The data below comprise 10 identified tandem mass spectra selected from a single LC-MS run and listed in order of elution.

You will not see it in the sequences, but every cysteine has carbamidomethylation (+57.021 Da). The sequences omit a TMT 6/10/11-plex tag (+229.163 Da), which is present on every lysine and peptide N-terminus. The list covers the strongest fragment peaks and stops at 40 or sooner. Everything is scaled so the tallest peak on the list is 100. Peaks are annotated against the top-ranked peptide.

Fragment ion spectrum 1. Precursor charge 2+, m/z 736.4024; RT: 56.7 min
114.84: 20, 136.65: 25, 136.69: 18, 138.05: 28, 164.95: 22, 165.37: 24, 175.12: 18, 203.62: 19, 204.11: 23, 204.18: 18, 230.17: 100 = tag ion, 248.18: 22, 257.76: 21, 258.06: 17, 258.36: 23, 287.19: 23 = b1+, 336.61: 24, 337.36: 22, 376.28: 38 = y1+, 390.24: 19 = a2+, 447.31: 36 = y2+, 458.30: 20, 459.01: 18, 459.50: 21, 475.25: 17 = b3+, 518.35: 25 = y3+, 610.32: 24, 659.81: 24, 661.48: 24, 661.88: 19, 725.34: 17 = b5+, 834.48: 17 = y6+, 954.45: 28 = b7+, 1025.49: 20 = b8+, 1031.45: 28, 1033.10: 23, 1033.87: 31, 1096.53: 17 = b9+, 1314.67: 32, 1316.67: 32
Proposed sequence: GMGYSTQAAK (confident, 99%)

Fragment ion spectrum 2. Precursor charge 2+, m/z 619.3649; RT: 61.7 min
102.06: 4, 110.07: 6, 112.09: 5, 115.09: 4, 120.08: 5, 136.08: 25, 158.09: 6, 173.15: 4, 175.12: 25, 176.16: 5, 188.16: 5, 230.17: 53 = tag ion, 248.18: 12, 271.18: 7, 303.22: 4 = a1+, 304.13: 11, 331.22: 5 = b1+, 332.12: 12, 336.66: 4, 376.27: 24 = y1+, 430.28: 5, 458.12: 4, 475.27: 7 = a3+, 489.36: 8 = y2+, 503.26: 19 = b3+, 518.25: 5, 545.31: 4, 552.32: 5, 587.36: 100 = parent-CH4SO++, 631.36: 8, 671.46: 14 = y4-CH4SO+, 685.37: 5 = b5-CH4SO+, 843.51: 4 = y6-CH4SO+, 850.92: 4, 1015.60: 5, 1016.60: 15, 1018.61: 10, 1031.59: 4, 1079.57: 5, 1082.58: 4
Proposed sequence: TGDM[+15.9949]VLK (fairly confident, 90%)

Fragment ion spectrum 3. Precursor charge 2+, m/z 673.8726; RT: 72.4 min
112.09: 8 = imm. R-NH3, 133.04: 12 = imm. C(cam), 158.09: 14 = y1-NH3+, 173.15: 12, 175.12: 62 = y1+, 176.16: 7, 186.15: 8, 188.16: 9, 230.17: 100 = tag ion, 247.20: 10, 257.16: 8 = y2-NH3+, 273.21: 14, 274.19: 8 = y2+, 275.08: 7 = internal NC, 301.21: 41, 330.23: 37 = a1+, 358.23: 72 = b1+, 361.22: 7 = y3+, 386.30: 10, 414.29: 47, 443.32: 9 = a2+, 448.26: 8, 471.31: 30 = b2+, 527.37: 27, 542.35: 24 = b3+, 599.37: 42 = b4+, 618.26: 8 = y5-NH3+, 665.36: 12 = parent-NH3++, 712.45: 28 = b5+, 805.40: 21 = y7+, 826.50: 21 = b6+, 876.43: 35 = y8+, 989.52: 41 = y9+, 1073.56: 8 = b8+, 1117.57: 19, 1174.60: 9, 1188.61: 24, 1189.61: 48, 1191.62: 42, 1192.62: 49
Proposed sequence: QLAGLNCSVR (confident, 99%)

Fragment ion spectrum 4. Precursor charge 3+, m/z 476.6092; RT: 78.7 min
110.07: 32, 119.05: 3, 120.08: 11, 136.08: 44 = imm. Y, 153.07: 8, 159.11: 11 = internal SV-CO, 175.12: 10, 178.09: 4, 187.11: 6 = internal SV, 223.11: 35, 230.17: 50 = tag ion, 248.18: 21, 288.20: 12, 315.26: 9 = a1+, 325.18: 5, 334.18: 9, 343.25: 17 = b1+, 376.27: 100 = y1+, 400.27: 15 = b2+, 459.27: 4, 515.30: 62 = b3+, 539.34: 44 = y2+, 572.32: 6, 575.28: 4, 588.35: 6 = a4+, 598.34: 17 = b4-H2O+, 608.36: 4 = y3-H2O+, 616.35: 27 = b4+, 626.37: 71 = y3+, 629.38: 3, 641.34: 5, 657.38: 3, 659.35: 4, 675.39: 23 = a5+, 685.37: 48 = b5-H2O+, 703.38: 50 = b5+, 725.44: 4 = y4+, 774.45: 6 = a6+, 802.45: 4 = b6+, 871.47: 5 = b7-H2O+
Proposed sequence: IGDTSVSYK (confident, 99%)

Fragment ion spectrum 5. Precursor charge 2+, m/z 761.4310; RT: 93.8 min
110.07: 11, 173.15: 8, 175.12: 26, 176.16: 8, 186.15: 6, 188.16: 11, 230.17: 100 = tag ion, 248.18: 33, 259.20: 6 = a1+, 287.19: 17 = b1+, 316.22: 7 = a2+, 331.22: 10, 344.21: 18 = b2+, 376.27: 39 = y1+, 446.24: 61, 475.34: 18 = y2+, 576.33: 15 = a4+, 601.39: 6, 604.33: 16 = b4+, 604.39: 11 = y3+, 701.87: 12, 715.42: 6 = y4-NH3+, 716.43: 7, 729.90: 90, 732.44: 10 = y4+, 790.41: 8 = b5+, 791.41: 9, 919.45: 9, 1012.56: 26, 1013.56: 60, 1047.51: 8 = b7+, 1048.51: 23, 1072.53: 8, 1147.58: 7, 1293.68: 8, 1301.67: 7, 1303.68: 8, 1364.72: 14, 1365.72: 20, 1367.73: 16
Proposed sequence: GGPYWQEVK (fairly confident, 90%)

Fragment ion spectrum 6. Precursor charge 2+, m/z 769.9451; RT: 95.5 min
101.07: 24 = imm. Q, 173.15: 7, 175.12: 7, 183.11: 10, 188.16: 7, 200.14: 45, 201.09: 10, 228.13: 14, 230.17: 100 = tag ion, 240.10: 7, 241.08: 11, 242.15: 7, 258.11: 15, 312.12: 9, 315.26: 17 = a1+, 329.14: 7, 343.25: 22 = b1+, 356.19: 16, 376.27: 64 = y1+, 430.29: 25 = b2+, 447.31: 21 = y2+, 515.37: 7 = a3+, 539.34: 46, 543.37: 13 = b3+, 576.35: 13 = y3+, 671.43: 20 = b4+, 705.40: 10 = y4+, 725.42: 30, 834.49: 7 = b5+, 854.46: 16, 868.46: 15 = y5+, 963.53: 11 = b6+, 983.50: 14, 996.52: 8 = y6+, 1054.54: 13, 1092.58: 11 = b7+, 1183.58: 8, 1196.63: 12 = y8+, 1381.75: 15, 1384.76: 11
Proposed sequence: LSLQYEEAK (confident, 99%)

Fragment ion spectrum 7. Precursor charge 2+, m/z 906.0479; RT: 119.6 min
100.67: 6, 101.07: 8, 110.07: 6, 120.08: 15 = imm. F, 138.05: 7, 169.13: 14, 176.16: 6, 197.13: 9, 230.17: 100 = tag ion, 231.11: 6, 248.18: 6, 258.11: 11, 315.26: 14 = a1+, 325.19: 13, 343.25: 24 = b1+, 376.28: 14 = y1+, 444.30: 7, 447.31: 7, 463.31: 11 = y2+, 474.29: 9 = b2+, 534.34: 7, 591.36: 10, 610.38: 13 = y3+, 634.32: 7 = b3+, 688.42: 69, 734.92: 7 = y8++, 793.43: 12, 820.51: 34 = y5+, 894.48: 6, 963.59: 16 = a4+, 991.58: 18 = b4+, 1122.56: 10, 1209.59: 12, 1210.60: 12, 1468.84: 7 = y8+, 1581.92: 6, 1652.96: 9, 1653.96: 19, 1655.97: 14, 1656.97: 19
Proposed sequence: LMCKPIFSK (confident, 99%)

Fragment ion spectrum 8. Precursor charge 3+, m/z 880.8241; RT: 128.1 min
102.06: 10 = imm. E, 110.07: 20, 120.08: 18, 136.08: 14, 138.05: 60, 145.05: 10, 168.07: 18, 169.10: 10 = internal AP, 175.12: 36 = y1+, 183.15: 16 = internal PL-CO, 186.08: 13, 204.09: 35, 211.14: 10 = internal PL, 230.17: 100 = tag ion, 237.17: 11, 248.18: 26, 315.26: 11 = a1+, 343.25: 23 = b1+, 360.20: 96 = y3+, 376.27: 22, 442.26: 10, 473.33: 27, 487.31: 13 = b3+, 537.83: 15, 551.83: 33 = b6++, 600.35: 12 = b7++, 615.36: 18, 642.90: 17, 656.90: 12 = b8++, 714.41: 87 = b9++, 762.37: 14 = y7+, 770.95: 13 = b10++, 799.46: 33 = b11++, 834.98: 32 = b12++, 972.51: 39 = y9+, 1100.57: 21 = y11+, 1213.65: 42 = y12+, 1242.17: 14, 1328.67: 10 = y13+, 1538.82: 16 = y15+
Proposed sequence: LSGEKEPLDLGAPISSLDGQR (confident, 99%)

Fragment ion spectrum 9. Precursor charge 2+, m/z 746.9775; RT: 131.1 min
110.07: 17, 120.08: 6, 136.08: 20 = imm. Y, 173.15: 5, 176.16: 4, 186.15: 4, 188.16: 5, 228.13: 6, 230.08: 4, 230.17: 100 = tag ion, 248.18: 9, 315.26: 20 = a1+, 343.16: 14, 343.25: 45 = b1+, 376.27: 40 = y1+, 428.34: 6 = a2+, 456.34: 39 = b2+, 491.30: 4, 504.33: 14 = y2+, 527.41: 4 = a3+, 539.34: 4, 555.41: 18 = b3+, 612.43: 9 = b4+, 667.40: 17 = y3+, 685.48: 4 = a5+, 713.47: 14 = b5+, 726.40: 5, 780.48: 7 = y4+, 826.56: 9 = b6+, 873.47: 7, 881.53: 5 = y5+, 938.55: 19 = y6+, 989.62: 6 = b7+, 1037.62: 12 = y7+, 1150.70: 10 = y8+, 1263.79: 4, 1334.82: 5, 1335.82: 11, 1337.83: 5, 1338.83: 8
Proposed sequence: LLVGTLYQK (confident, 99%)

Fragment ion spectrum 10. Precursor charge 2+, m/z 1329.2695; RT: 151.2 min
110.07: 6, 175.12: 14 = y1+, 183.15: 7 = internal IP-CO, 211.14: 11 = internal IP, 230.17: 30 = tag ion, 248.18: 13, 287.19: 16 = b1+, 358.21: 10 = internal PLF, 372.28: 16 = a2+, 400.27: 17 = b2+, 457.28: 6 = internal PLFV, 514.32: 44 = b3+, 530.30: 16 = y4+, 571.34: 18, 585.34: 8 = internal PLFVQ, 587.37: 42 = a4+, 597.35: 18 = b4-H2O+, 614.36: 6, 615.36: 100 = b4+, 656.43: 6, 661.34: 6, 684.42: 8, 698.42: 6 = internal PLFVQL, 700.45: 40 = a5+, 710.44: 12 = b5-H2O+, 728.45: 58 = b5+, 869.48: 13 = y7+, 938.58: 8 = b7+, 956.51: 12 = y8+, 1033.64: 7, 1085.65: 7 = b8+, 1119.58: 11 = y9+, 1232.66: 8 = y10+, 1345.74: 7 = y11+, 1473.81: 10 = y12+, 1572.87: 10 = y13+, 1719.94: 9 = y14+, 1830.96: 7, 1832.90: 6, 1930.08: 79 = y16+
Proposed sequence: GLNTIPLFVQLLYSPIENIQR (confident, 99%)

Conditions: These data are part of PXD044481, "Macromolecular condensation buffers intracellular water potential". The sample analysed here came from Mus musculus. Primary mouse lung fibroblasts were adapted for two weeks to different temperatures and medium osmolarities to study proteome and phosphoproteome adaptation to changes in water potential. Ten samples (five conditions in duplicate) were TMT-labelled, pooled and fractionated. The sample: material: primary lung fibroblasts; tmt channels: control, hypoosmotic, hyperosmotic, low temperature, high temperature (duplicates) mixed in one run. Proteins were cut into peptides with trypsin. Spectra were acquired by HCD fragmentation; the instrument was Q Exactive.